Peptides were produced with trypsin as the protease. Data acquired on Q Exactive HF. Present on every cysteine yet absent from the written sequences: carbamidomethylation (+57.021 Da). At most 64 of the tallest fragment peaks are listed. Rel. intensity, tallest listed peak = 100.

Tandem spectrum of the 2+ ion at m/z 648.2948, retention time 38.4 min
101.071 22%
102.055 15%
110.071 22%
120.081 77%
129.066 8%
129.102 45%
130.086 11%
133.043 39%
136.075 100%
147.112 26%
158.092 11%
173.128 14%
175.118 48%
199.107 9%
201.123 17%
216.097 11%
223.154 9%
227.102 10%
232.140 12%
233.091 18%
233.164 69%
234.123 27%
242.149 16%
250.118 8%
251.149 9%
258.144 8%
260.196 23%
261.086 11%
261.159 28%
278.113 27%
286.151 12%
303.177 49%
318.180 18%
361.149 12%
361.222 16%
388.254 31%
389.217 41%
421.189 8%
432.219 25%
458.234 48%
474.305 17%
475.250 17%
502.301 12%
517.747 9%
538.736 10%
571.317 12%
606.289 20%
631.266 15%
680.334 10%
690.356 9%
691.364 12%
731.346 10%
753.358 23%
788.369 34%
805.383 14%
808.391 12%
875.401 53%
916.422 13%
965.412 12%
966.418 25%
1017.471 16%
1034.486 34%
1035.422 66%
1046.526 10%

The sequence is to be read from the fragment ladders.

Precursor neutral mass is 1294.575 Da (m/z 648.2948, charge state 2+).

y series, reading in from the C-terminus, initial value water plus a proton (19.018):
y1 175.118: +156.100 = R
y2 232.140: +57.022 = G
y4 458.234: +226.094 = perhaps E + P (order unknown)
y5 571.317: +113.083 = L/I
y6 731.346: +160.029 = C(+57.02)
y7 788.369: +57.023 = G
y8 875.401: +87.032 = S
y9 1035.422: +160.021 = C(+57.02)
From the final y ion to the full peptide (MH+): 260.16 = perhaps F + L/I (order unknown)

Reading from the N-terminal end, the b series starts at a proton (1.007):
b2 261.159: +260.152 = perhaps F + L/I (order unknown)
b3 421.189: +160.030 = C(+57.02)

Sequence with mass gaps: [260.152 Da]CSGCL[226.094 Da]GR. Leu and Ile weigh the same, so both are written L.

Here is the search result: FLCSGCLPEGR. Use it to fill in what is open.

FL weighs 260.152, for the gap of 260.152.
PE weighs 226.095, for the gap of 226.094.
Its calculated mass is 1294.580 Da, and the precursor gives 1294.575.

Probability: 99%
Ion assignments: 102.055 [imm(E)] | 120.081 [imm(F)] | 133.043 [imm(C(cam))] | 158.092 [y_1-NH3] | 175.118 [y_1] | 232.140 [y_2] | 233.164 [a_2] | 261.159 [b_2] | 421.189 [b_3] | 458.234 [y_4] | 571.317 [y_5] | 731.346 [y_6] | 788.369 [y_7] | 875.401 [y_8] | 1035.422 [y_9]